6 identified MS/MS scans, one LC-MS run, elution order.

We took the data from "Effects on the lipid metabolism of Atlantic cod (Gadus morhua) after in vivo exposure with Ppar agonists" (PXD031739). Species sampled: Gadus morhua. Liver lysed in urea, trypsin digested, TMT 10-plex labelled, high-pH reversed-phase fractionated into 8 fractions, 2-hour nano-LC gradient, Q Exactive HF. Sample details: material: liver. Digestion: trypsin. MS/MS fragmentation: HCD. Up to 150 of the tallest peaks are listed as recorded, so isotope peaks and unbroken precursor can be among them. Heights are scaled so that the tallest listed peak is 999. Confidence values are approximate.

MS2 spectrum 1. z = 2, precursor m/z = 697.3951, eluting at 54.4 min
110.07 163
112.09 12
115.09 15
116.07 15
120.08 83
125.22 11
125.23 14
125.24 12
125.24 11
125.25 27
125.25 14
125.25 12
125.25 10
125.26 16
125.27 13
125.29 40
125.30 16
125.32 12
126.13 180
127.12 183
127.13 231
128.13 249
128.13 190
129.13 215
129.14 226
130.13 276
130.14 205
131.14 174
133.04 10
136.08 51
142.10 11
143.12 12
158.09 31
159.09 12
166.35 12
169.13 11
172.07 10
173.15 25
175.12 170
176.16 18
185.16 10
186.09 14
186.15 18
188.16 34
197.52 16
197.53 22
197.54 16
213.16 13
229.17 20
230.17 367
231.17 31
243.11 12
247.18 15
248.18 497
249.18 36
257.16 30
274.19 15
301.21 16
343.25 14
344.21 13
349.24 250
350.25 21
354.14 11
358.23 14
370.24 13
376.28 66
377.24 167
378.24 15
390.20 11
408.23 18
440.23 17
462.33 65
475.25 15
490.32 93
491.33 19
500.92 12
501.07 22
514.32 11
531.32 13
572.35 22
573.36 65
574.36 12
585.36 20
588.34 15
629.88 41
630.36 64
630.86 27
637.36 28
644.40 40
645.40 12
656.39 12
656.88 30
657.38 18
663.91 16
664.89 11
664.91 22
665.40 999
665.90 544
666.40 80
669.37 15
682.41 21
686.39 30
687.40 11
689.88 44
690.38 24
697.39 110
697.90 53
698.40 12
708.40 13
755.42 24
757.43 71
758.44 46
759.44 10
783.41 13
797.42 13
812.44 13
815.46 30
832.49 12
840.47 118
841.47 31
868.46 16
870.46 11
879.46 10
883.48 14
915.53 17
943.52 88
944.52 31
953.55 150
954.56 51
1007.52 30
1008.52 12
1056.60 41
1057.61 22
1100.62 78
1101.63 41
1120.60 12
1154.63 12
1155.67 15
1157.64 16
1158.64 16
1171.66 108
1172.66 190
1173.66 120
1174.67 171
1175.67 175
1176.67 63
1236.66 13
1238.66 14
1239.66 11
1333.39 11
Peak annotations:
175.12  y(1)
274.19  y(2)
572.35  y(5)
686.39  y(6)
757.43  y(7)
377.24  b(1)
490.32  b(2)
637.36  b(3)
708.40  b(4)
879.46  b(6)
1007.52  b(7)
1120.60  b(8)
158.09  y(1)-17
257.16  y(2)-17
370.24  y(3)-17
669.37  y(6)-17
840.47  y(8)-64
953.55  y(9)-64
573.36  b(3)-64
644.40  b(4)-64
758.44  b(5)-64
815.46  b(6)-64
943.52  b(7)-64
1056.60  b(8)-64
1155.67  b(9)-64
349.24  a(1)
462.33  a(2)
665.40  precursor-64^2
697.39  precursor^2
243.11  internal ANG
112.09  imm(R-17)
120.08  imm(F)
230.17  cleaved tag
126.13  reporter
127.12  reporter
127.13  reporter
128.13  reporter
128.13  reporter
129.13  reporter
129.14  reporter
130.13  reporter
130.14  reporter
131.14  reporter
231.17  cleaved tag 13C
350.25  a(1) 13C
378.24  b(1) 13C
491.33  b(2) 13C
574.36  b(3)-64 13C
645.40  b(4)-64 13C
665.90  precursor-64^2 13C
666.40  precursor-64^2 13C2
687.40  y(6) 13C
697.90  precursor^2 13C
698.40  precursor^2 13C2
759.44  b(5)-64 13C
841.47  y(8)-64 13C
944.52  b(7)-64 13C
954.56  y(9)-64 13C
1008.52  b(7) 13C
1057.61  b(8)-64 13C
What it could be:
1. [TMT6plex]-FLM[Oxidation]ANGQLVR	99%
Modifications: a TMT 6/10/11-plex tag on the N-terminus and oxidation on M3
Formula: C59[13C]4H105N16[15N]O16S
Error: +0.4 ppm
Share of listed intensity explained: 67%
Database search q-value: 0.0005
Precursor neutral mass: 1392.776 Da

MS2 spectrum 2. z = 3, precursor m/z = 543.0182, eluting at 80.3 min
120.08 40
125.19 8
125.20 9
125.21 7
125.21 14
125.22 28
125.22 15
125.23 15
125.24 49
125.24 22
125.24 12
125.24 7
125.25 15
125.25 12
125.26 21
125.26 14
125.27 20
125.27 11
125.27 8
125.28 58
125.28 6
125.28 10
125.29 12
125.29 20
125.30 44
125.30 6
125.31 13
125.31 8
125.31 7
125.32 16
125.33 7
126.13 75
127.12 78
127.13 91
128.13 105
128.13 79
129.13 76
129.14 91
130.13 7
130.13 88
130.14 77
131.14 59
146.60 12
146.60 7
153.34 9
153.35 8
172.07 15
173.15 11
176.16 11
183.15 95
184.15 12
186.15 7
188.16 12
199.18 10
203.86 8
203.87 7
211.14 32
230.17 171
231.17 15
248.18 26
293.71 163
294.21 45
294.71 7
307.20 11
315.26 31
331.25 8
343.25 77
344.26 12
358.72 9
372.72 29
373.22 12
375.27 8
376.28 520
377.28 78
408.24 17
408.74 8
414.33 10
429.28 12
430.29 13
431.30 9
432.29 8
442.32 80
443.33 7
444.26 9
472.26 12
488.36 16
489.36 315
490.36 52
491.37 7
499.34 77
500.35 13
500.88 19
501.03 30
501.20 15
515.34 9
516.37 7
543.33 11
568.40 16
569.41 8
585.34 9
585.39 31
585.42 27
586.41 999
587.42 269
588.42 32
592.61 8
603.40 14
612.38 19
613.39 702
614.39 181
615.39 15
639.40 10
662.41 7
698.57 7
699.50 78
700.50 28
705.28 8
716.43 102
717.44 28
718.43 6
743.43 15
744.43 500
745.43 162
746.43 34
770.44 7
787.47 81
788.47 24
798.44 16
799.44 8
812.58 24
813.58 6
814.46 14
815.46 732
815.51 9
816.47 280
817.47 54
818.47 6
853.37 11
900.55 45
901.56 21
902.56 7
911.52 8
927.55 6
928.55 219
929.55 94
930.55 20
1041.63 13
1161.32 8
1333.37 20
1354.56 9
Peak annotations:
376.28  y(1)
489.36  y(2)
586.41  y(3)
293.71  y(3)^2
699.50  y(4)
812.58  y(5)
343.25  b(1)
442.32  b(2)
499.34  b(3)
613.39  b(4)
744.43  b(5)
815.46  b(6)
928.55  b(7)
1041.63  b(8)
568.40  y(3)-18
798.44  b(6)-17
911.52  b(7)-17
315.26  a(1)
414.33  a(2)
716.43  a(5)
787.47  a(6)
900.55  a(7)
172.07  internal GN
183.15  internal LP-28
211.14  internal LP
230.17  cleaved tag
126.13  reporter
127.12  reporter
127.13  reporter
128.13  reporter
128.13  reporter
129.13  reporter
129.14  reporter
130.13  reporter
130.13  reporter
130.14  reporter
131.14  reporter
184.15  internal LP-28 13C
231.17  cleaved tag 13C
294.21  y(3)^2 13C
294.71  y(3)^2 13C2
344.26  b(1) 13C
377.28  y(1) 13C
443.33  b(2) 13C
490.36  y(2) 13C
491.37  y(2) 13C2
500.35  b(3) 13C
569.41  y(3)-18 13C
587.42  y(3) 13C
588.42  y(3) 13C2
614.39  b(4) 13C
615.39  b(4) 13C2
700.50  y(4) 13C
717.44  a(5) 13C
745.43  b(5) 13C
746.43  b(5) 13C2
788.47  a(6) 13C
799.44  b(6)-17 13C
813.58  y(5) 13C
816.47  b(6) 13C
817.47  b(6) 13C2
818.47  b(6) 13C3
901.56  a(7) 13C
902.56  a(7) 13C2
929.55  b(7) 13C
930.55  b(7) 13C2
What it could be:
1. [TMT6plex]-LVGNMALLPLK[TMT6plex]	99%
Modifications: a TMT 6/10/11-plex tag on the N-terminus and a TMT 6/10/11-plex tag on K11
Formula: C70[13C]8H137N15[15N]2O17S
Error: +1.2 ppm
Share of listed intensity explained: 86%
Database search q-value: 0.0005
Precursor neutral mass: 1626.033 Da

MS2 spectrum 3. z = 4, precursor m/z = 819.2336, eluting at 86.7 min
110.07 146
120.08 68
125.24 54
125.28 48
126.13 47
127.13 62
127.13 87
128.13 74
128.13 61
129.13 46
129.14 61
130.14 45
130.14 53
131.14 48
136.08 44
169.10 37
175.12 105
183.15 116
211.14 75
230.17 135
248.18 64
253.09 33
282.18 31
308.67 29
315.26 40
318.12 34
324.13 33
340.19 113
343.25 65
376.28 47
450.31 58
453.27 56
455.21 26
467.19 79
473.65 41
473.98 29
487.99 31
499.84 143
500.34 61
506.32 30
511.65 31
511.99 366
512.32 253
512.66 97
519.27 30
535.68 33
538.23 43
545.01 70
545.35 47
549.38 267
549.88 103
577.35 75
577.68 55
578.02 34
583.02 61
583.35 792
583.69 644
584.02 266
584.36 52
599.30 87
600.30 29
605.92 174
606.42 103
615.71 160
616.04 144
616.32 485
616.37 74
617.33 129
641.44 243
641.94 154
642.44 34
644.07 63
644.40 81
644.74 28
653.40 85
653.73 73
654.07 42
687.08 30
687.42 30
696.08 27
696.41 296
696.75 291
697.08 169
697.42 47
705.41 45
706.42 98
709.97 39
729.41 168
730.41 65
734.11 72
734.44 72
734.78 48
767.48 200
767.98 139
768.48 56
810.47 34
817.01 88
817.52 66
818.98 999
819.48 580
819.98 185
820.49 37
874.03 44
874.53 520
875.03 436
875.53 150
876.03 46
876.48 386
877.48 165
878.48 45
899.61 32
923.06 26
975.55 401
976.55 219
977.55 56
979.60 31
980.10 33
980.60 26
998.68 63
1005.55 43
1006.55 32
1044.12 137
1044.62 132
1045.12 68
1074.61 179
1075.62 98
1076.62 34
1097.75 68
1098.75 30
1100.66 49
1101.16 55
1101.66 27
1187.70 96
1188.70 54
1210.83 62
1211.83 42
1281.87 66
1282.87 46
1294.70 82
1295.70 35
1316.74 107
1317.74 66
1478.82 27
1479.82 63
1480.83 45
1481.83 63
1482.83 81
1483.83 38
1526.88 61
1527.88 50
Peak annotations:
175.12  y(1)
519.27  y(4)
616.32  y(5)
308.67  y(5)^2
729.41  y(6)
876.48  y(7)
975.55  y(8)
1074.61  y(9)
1187.70  y(10)
1316.74  y(11)
1526.88  y(13)
899.61  b(4)
450.31  b(4)^2
998.68  b(5)
499.84  b(5)^2
1097.75  b(6)
549.38  b(6)^2
1210.83  b(7)
605.92  b(7)^2
1281.87  b(8)
641.44  b(8)^2
709.97  b(9)^2
473.65  b(9)^3
767.48  b(10)^2
511.99  b(10)^3
817.01  b(11)^2
545.01  b(11)^3
874.53  b(12)^2
583.35  b(12)^3
923.06  b(13)^2
615.71  b(13)^3
979.60  b(14)^2
653.40  b(14)^3
1044.12  b(15)^2
696.41  b(15)^3
1100.66  b(16)^2
734.11  b(16)^3
318.12  y(2)-17
599.30  y(5)-17
706.42  y(12)-18^2
169.10  internal PA
183.15  internal PI-28
211.14  internal PI
253.09  internal HD
282.18  internal LPA
324.13  internal AHD
340.19  internal PIE
453.27  internal PIEL
455.21  internal DPIE
467.19  internal HDVD
110.07  imm(H)
120.08  imm(F)
230.17  cleaved tag
126.13  reporter
127.13  reporter
127.13  reporter
128.13  reporter
128.13  reporter
129.13  reporter
129.14  reporter
130.14  reporter
130.14  reporter
131.14  reporter
473.98  b(9)^3 13C
500.34  b(5)^2 13C
512.32  b(10)^3 13C
512.66  b(10)^3 13C2
545.35  b(11)^3 13C
549.88  b(6)^2 13C
583.69  b(12)^3 13C
584.02  b(12)^3 13C2
584.36  b(12)^3 13C3
600.30  y(5)-17 13C
606.42  b(7)^2 13C
616.04  b(13)^3 13C
616.37  b(13)^3 13C2
617.33  y(5) 13C
641.94  b(8)^2 13C
642.44  b(8)^2 13C2
653.73  b(14)^3 13C
654.07  b(14)^3 13C2
696.75  b(15)^3 13C
697.08  b(15)^3 13C2
697.42  b(15)^3 13C3
730.41  y(6) 13C
734.44  b(16)^3 13C
734.78  b(16)^3 13C2
767.98  b(10)^2 13C
768.48  b(10)^2 13C2
817.52  b(11)^2 13C
875.03  b(12)^2 13C
875.53  b(12)^2 13C2
876.03  b(12)^2 13C3
877.48  y(7) 13C
878.48  y(7) 13C2
976.55  y(8) 13C
977.55  y(8) 13C2
980.10  b(14)^2 13C
980.60  b(14)^2 13C2
1044.62  b(15)^2 13C
1045.12  b(15)^2 13C2
1075.62  y(9) 13C
1076.62  y(9) 13C2
1098.75  b(6) 13C
1101.16  b(16)^2 13C
1101.66  b(16)^2 13C2
1188.70  y(10) 13C
1211.83  b(7) 13C
1282.87  b(8) 13C
1317.74  y(11) 13C
1527.88  y(13) 13C
What it could be:
1. [TMT6plex]-K[TMT6plex]AQLVVIAHDVDPIELVVFLPALC[Carbamidomethyl]R	99%
Modifications: a TMT 6/10/11-plex tag on the N-terminus, a TMT 6/10/11-plex tag on K1 and carbamidomethylation on C24
Formula: C146[13C]8H255N35[15N]2O38S
Error: -1.1 ppm
Share of listed intensity explained: 79%
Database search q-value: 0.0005
Precursor neutral mass: 3272.905 Da

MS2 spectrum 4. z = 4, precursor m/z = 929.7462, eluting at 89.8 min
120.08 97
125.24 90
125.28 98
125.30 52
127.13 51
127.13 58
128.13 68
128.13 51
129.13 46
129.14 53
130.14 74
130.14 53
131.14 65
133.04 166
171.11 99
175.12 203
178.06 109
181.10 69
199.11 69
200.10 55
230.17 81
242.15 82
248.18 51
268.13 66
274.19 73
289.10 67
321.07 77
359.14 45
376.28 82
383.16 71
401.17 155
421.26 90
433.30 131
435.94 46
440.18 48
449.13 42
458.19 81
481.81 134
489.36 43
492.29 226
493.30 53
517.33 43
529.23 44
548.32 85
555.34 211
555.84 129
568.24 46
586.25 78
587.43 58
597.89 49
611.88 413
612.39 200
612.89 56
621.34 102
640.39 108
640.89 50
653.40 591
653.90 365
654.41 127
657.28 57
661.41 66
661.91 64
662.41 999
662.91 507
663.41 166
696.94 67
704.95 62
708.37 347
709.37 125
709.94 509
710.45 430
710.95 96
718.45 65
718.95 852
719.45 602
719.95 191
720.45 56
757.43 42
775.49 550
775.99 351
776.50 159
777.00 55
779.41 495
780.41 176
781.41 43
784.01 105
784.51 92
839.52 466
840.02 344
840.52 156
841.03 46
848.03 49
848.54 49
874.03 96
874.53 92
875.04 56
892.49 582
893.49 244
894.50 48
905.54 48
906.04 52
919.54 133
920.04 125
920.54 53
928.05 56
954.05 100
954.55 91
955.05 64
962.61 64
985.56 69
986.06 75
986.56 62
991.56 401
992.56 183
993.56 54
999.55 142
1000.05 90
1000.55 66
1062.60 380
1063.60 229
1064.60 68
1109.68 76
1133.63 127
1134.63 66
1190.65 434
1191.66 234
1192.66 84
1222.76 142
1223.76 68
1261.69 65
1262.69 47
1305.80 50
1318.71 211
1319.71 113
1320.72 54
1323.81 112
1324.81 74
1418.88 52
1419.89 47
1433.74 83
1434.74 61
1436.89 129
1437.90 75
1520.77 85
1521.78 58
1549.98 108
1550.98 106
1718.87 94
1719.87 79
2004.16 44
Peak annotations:
175.12  y(1)
274.19  y(2)
421.26  y(3)
492.29  y(4)
621.34  y(5)
708.37  y(6)
779.41  y(7)
892.49  y(8)
991.56  y(9)
1062.60  y(10)
1133.63  y(11)
1190.65  y(12)
1261.69  y(13)
1318.71  y(14)
1433.74  y(15)
1520.77  y(16)
1718.87  y(18)
587.43  b(1)
962.61  b(4)
481.81  b(4)^2
1109.68  b(5)
555.34  b(5)^2
1222.76  b(6)
611.88  b(6)^2
1323.81  b(7)
662.41  b(7)^2
1436.89  b(8)
718.95  b(8)^2
1549.98  b(9)
775.49  b(9)^2
839.52  b(10)^2
919.54  b(11)^2
999.55  b(12)^2
1305.80  b(7)-18
653.40  b(7)-18^2
1418.88  b(8)-18
709.94  b(8)-18^2
171.11  internal AV
181.10  internal PT-18
199.11  internal PT
200.10  internal AGA
242.15  internal LQ
289.10  internal QC[Carbamidomethyl]
321.07  internal C[Carbamidomethyl]C[Carbamidomethyl]
359.14  internal C[Carbamidomethyl]PT
401.17  internal PTSD
449.13  internal QC[Carbamidomethyl]C[Carbamidomethyl]
458.19  internal PTSDG
529.23  internal PTSDGA
120.08  imm(F)
133.04  imm(C(cam))
230.17  cleaved tag
127.13  reporter
127.13  reporter
128.13  reporter
128.13  reporter
129.13  reporter
129.14  reporter
130.14  reporter
130.14  reporter
131.14  reporter
493.30  y(4) 13C
555.84  b(5)^2 13C
612.39  b(6)^2 13C
612.89  b(6)^2 13C2
653.90  b(7)-18^2 13C
654.41  b(7)-18^2 13C2
662.91  b(7)^2 13C
663.41  b(7)^2 13C2
709.37  y(6) 13C
710.45  b(8)-18^2 13C
710.95  b(8)-18^2 13C2
719.45  b(8)^2 13C
719.95  b(8)^2 13C2
720.45  b(8)^2 13C3
775.99  b(9)^2 13C
776.50  b(9)^2 13C2
777.00  b(9)^2 13C3
780.41  y(7) 13C
781.41  y(7) 13C2
840.02  b(10)^2 13C
840.52  b(10)^2 13C2
841.03  b(10)^2 13C3
893.49  y(8) 13C
894.50  y(8) 13C2
920.04  b(11)^2 13C
920.54  b(11)^2 13C2
992.56  y(9) 13C
993.56  y(9) 13C2
1000.05  b(12)^2 13C
1000.55  b(12)^2 13C2
1063.60  y(10) 13C
1064.60  y(10) 13C2
1134.63  y(11) 13C
1191.66  y(12) 13C
1192.66  y(12) 13C2
1223.76  b(6) 13C
1262.69  y(13) 13C
1319.71  y(14) 13C
1320.72  y(14) 13C2
1324.81  b(7) 13C
1419.89  b(8)-18 13C
1434.74  y(15) 13C
1437.90  b(8) 13C
1521.78  y(16) 13C
1550.98  b(9) 13C
1719.87  y(18) 13C
What it could be:
1. [TMT6plex]-K[TMT6plex]VFEFLTLLQC[Carbamidomethyl]C[Carbamidomethyl]PTSDGAGAAVLASEAFVR	99%
Modifications: a TMT 6/10/11-plex tag on the N-terminus, a TMT 6/10/11-plex tag on K1, carbamidomethylation on C11 and carbamidomethylation on C12
Formula: C161[13C]8H269N39[15N]2O48S2
Error: +1.0 ppm
Share of listed intensity explained: 86%
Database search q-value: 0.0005
Precursor neutral mass: 3714.956 Da

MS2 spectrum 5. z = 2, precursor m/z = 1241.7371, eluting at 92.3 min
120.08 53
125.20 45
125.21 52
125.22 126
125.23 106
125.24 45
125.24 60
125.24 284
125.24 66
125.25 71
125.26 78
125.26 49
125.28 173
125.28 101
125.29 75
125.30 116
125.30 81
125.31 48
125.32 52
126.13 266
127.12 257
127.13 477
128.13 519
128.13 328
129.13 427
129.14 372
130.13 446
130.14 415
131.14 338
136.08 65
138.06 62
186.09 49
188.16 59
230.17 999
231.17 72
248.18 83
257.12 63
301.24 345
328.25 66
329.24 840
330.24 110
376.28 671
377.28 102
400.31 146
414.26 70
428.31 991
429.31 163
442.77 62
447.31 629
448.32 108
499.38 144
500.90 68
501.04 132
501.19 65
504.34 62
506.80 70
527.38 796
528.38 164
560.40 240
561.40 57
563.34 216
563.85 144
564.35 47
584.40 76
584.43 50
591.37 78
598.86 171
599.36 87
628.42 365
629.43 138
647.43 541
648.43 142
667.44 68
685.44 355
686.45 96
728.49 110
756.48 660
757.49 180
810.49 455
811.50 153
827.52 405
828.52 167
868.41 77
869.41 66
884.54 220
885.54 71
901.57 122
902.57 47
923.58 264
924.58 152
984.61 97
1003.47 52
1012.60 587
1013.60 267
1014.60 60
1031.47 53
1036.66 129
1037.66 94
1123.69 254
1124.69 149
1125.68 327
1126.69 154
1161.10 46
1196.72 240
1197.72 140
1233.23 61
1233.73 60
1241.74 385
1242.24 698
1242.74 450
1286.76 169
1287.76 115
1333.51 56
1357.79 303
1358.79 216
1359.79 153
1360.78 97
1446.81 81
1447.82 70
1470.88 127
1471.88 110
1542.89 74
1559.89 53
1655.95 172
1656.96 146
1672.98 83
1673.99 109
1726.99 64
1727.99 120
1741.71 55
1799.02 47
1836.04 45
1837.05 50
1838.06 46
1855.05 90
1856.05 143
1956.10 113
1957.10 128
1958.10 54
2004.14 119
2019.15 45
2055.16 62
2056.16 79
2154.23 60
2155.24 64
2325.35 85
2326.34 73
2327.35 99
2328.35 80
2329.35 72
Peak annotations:
376.28  y(1)
447.31  y(2)
560.40  y(3)
647.43  y(4)
810.49  y(5)
923.58  y(6)
1036.66  y(7)
1123.69  y(8)
1286.76  y(9)
1357.79  y(10)
1470.88  y(11)
1655.95  y(13)
1726.99  y(14)
1855.05  y(16)
1956.10  y(17)
2055.16  y(18)
2154.23  y(19)
329.24  b(1)
428.31  b(2)
527.38  b(3)
628.42  b(4)
685.44  b(5)
756.48  b(6)
827.52  b(7)
884.54  b(8)
1012.60  b(9)
1125.68  b(10)
1196.72  b(11)
1446.81  b(13)
1559.89  b(14)
1672.98  b(15)
1836.04  b(16)
667.44  b(5)-18
2019.15  b(18)-17
301.24  a(1)
400.31  a(2)
499.38  a(3)
728.49  a(6)
984.61  a(9)
1233.23  precursor-17^2
1241.74  precursor^2
186.09  internal GQ
257.12  internal AGQ
136.08  imm(Y)
230.17  cleaved tag
126.13  reporter
127.12  reporter
127.13  reporter
128.13  reporter
128.13  reporter
129.13  reporter
129.14  reporter
130.13  reporter
130.14  reporter
131.14  reporter
231.17  cleaved tag 13C
330.24  b(1) 13C
377.28  y(1) 13C
429.31  b(2) 13C
448.32  y(2) 13C
528.38  b(3) 13C
561.40  y(3) 13C
629.43  b(4) 13C
648.43  y(4) 13C
686.45  b(5) 13C
757.49  b(6) 13C
811.50  y(5) 13C
828.52  b(7) 13C
885.54  b(8) 13C
924.58  y(6) 13C
1013.60  b(9) 13C
1014.60  b(9) 13C2
1037.66  y(7) 13C
1124.69  y(8) 13C
1126.69  b(10) 13C
1197.72  b(11) 13C
1233.73  precursor-17^2 13C
1242.24  precursor^2 13C
1242.74  precursor^2 13C2
1287.76  y(9) 13C
1358.79  y(10) 13C
1359.79  y(10) 13C2
1360.78  y(10) 13C3
1447.82  b(13) 13C
1471.88  y(11) 13C
1656.96  y(13) 13C
1673.99  b(15) 13C
1727.99  y(14) 13C
1837.05  b(16) 13C
1838.06  b(16) 13C2
1856.05  y(16) 13C
1957.10  y(17) 13C
1958.10  y(17) 13C2
2056.16  y(18) 13C
2155.24  y(19) 13C
What it could be:
1. [TMT6plex]-VVVTGAAGQIAYSLLYSIAK[TMT6plex]	99%
Modifications: a TMT 6/10/11-plex tag on the N-terminus and a TMT 6/10/11-plex tag on K20
Formula: C110[13C]8H194N24[15N]2O31
Error: -0.6 ppm
Share of listed intensity explained: 83%
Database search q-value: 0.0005
Precursor neutral mass: 2481.460 Da

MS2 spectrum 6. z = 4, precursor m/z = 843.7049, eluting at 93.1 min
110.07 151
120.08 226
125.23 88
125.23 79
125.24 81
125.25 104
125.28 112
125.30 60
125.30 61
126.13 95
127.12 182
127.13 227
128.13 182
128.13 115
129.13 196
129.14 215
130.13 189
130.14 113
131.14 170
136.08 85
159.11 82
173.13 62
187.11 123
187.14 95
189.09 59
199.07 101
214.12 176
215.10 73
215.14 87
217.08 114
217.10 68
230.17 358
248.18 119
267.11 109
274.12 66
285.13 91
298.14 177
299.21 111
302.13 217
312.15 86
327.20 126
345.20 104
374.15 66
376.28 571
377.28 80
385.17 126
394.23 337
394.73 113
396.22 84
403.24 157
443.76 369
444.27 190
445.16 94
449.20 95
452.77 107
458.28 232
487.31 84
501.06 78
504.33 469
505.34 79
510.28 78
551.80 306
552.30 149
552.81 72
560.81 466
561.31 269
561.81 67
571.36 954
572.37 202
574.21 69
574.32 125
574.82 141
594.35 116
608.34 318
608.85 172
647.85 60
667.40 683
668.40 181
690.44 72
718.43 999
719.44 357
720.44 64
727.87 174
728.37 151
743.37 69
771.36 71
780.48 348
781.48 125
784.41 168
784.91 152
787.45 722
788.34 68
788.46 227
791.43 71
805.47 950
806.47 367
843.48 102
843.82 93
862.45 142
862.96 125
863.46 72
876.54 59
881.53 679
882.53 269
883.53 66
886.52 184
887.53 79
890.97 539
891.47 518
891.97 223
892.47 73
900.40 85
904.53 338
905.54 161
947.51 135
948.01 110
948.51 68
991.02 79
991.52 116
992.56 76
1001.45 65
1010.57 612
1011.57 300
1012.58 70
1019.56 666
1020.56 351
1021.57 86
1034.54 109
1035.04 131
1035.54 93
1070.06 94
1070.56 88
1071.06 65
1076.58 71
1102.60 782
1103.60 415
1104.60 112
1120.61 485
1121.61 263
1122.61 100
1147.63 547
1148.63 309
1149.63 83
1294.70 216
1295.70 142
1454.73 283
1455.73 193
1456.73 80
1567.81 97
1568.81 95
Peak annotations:
376.28  y(1)
504.33  y(2)
667.40  y(3)
780.48  y(4)
881.53  y(5)
1010.57  y(6)
1147.63  y(7)
574.32  y(7)^2
1294.70  y(8)
647.85  y(8)^2
1454.73  y(9)
727.87  y(9)^2
1567.81  y(10)
784.41  y(10)^2
862.45  y(12)^2
890.97  y(13)^2
947.51  y(14)^2
991.02  y(15)^2
1034.54  y(16)^2
1070.06  y(17)^2
345.20  b(1)
458.28  b(2)
571.36  b(3)
718.43  b(4)
805.47  b(5)
904.53  b(6)
1019.56  b(7)
1120.61  b(8)
487.31  y(2)-17
992.56  y(6)-18
787.45  b(5)-18
886.52  b(6)-18
1102.60  b(8)-18
690.44  a(4)
876.54  a(6)
159.11  internal SV-28
187.11  internal SV
187.14  internal TL-28
189.09  internal DT-28
199.07  internal DT-18
214.12  internal GGV
215.10  internal VD
215.14  internal TL
217.08  internal DT
267.11  internal HE
274.12  internal IC[Carbamidomethyl]
285.13  internal FH
302.13  internal SVD
327.20  internal IGGV
445.16  internal C[Carbamidomethyl]FH
449.20  internal FSVD
574.21  internal C[Carbamidomethyl]FHE
110.07  imm(H)
120.08  imm(F)
136.08  imm(Y)
230.17  cleaved tag
126.13  reporter
127.12  reporter
127.13  reporter
128.13  reporter
128.13  reporter
129.13  reporter
129.14  reporter
130.13  reporter
130.14  reporter
131.14  reporter
377.28  y(1) 13C
505.34  y(2) 13C
572.37  b(3) 13C
574.82  y(7)^2 13C
668.40  y(3) 13C
719.44  b(4) 13C
720.44  b(4) 13C2
728.37  y(9)^2 13C
781.48  y(4) 13C
784.91  y(10)^2 13C
788.46  b(5)-18 13C
806.47  b(5) 13C
862.96  y(12)^2 13C
863.46  y(12)^2 13C2
882.53  y(5) 13C
883.53  y(5) 13C2
887.53  b(6)-18 13C
891.47  y(13)^2 13C
891.97  y(13)^2 13C2
892.47  y(13)^2 13C3
905.54  b(6) 13C
948.01  y(14)^2 13C
948.51  y(14)^2 13C2
991.52  y(15)^2 13C
1011.57  y(6) 13C
1012.58  y(6) 13C2
1020.56  b(7) 13C
1021.57  b(7) 13C2
1035.04  y(16)^2 13C
1035.54  y(16)^2 13C2
1070.56  y(17)^2 13C
1071.06  y(17)^2 13C2
1103.60  b(8)-18 13C
1104.60  b(8)-18 13C2
1121.61  b(8) 13C
1122.61  b(8) 13C2
1148.63  y(7) 13C
1149.63  y(7) 13C2
1295.70  y(8) 13C
1455.73  y(9) 13C
1456.73  y(9) 13C2
1568.81  y(10) 13C
What it could be:
1. [TMT6plex]-DLLFSVDTLASSIGGVIC[Carbamidomethyl]FHETLYQK[TMT6plex]	99%
Modifications: a TMT 6/10/11-plex tag on the N-terminus, carbamidomethylation on C18 and a TMT 6/10/11-plex tag on K26
Formula: C148[13C]8H245N33[15N]2O45S
Error: +0.5 ppm
Share of listed intensity explained: 81%
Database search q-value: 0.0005
Precursor neutral mass: 3370.790 Da